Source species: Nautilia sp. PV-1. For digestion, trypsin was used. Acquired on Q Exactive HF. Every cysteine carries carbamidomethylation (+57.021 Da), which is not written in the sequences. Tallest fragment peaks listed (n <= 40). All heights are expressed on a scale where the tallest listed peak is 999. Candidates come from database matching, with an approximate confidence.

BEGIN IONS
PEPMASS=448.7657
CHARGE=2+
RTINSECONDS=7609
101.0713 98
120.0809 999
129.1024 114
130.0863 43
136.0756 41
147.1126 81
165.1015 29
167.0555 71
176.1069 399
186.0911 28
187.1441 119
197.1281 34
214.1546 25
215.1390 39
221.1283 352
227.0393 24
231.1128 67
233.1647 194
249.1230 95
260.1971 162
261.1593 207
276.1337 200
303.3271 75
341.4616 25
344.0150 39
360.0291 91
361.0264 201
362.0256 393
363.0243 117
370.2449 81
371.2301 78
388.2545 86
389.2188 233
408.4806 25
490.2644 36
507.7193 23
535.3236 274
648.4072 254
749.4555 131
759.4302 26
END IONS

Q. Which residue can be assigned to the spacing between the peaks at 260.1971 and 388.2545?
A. Peak-to-peak difference 128.0574; matches glutamine (Q), residue mass 128.0586.

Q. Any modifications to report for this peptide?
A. No, there is none to report.

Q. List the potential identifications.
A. FTIFQLK (99%)

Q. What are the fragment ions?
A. 101.0713 is imm Q | 120.0809 is imm F | 129.1024 is y1-H2O | 130.0863 is y1-NH3 | 147.1126 is y1 | 187.1441 is internal TI-CO | 197.1281 is internal TI-H2O | 215.1390 is internal TI | 221.1283 is a2 | 231.1128 is b2-H2O | 233.1647 is internal IF-CO | 249.1230 is b2 | 260.1971 is y2 | 261.1593 is internal IF | 276.1337 is internal FQ | 370.2449 is y3-H2O | 371.2301 is y3-NH3 | 388.2545 is y3 | 389.2188 is internal IFQ | 490.2644 is internal TIFQ | 535.3236 is y4 | 648.4072 is y5 | 749.4555 is y6

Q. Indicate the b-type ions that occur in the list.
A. b2.